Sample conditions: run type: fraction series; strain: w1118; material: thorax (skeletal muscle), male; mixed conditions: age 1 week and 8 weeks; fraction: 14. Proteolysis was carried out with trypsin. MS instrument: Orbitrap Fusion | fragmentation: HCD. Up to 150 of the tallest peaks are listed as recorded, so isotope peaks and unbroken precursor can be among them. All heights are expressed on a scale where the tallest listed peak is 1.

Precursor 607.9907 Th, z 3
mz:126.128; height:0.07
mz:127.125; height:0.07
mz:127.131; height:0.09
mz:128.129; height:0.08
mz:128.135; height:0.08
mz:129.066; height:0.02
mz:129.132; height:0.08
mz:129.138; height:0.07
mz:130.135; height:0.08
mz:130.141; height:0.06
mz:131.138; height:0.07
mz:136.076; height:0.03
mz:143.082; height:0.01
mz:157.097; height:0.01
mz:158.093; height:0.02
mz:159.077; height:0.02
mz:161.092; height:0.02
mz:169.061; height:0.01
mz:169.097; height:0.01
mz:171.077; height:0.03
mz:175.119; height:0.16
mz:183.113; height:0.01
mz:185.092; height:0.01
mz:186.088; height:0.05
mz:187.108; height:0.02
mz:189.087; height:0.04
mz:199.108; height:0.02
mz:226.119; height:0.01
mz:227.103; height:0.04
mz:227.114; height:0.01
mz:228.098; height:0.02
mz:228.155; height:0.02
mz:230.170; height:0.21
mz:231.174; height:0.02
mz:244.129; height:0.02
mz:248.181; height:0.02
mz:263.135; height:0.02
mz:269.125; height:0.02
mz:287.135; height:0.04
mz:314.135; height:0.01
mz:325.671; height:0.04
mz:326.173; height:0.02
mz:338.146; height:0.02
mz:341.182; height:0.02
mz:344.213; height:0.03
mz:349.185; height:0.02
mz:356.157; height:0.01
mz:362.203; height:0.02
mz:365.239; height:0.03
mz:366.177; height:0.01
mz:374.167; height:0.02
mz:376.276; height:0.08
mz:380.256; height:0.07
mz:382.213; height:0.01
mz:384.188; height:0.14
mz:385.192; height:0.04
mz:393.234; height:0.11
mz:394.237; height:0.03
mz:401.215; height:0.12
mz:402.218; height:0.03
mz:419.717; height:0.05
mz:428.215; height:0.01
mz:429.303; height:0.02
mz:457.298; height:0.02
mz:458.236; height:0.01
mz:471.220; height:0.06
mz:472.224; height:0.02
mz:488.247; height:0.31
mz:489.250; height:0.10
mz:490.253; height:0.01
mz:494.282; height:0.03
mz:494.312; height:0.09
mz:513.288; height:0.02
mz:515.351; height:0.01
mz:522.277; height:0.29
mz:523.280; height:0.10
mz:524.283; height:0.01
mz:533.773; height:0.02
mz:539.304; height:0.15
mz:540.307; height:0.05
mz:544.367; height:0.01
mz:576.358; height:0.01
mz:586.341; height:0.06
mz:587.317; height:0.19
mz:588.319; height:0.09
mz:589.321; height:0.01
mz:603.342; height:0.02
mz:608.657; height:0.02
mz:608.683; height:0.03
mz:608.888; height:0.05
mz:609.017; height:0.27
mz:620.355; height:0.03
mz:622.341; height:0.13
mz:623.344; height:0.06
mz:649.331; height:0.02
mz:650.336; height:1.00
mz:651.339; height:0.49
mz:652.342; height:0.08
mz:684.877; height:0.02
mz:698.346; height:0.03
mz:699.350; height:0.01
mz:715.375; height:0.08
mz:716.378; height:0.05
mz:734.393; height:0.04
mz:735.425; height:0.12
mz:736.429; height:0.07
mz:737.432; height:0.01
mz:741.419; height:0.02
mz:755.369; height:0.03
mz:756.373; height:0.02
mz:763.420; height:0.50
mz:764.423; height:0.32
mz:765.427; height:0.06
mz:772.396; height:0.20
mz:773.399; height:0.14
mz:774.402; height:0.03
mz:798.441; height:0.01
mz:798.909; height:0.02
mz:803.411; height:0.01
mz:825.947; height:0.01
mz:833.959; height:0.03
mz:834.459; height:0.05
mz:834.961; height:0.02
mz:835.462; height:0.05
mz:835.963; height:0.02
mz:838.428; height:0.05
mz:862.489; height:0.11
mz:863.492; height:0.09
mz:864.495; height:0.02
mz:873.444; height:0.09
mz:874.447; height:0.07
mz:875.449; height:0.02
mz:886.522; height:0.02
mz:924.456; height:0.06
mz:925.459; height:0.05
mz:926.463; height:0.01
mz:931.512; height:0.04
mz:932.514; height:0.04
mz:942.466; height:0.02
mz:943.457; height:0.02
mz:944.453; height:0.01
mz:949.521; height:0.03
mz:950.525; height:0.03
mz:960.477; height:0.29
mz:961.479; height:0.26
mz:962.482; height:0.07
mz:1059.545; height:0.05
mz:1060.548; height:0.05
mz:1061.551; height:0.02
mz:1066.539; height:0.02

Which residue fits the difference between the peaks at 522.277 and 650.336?
With a residue mass of 128.059, glutamine (Q) matches the gap of 128.059.

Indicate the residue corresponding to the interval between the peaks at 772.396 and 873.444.
The interval measures 101.048 and matches threonine (T), residue mass 101.048.

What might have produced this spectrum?
(tmt)-YEQIVSTGQVSPER (confidence 99%)

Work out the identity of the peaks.
- y1, 175.119
- y3, 401.215
- y4, 488.247
- y5, 587.317
- y6, 715.375
- y7, 772.396
- y8, 873.444
- y9, 960.477
- y10, 1059.545
- b1, 393.234
- b2, 522.277
- b3, 650.336
- b4, 763.420
- b5, 862.489
- b6, 949.521
- y1-NH3, 158.093
- y2-NH3, 287.135
- y3-NH3, 384.188
- y4-NH3, 471.220
- y6-NH3, 698.346
- y6-H2O++, 349.185
- y7-NH3, 755.369
- y9-H2O, 942.466
- y9-NH3, 943.457
- b6-H2O, 931.512
- a1, 365.239
- a2, 494.282
- a3, 622.341
- a4, 735.425
- internal-SP-CO, 157.097
- internal-TG, 159.077
- internal-ST-CO, 161.092
- internal-VS-H2O, 169.097
- internal-ST-H2O, 171.077
- internal-SP, 185.092
- internal-GQ, 186.088
- internal-VS, 187.108
- internal-ST, 189.087
- internal-PE-CO, 199.108
- internal-PE, 227.103
- internal-SPE, 314.135
- internal-STGQ, 374.167
- imm Y, 136.076
- whole tag, 230.170
- reporter ion, 126.128
- reporter ion, 127.125
- reporter ion, 127.131
- reporter ion, 128.129
- reporter ion, 128.135
- reporter ion, 129.132
- reporter ion, 129.138
- reporter ion, 130.135
- reporter ion, 130.141
- reporter ion, 131.138
- whole tag isotope, 231.174
- y3-NH3 isotope, 385.192
- b1 isotope, 394.237
- y3 isotope, 402.218
- y4-NH3 isotope, 472.224
- y4 isotope, 489.250
- y4 2nd isotope, 490.253
- b2 isotope, 523.280
- b2 2nd isotope, 524.283
- y5 isotope, 588.319
- y5 2nd isotope, 589.321
- a3 isotope, 623.344
- b3 isotope, 651.339
- b3 2nd isotope, 652.342
- y6-NH3 isotope, 699.350
- y6 isotope, 716.378
- a4 isotope, 736.429
- a4 2nd isotope, 737.432
- y7-NH3 isotope, 756.373
- b4 isotope, 764.423
- b4 2nd isotope, 765.427
- y7 isotope, 773.399
- y7 2nd isotope, 774.402
- b5 isotope, 863.492
- b5 2nd isotope, 864.495
- y8 isotope, 874.447
- y8 2nd isotope, 875.449
- b6-H2O isotope, 932.514
- y9-NH3 isotope, 944.453
- b6 isotope, 950.525
- y9 isotope, 961.479
- y9 2nd isotope, 962.482
- y10 isotope, 1060.548
- y10 2nd isotope, 1061.551

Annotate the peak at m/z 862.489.
Assignment for m/z 862.489: b5, i.e. the first 5 residues (YEQIV), charge 1+.

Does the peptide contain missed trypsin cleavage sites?
Count: 0.

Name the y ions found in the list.
y1, y3, y4, y5, y6, y7, y8, y9 and y10.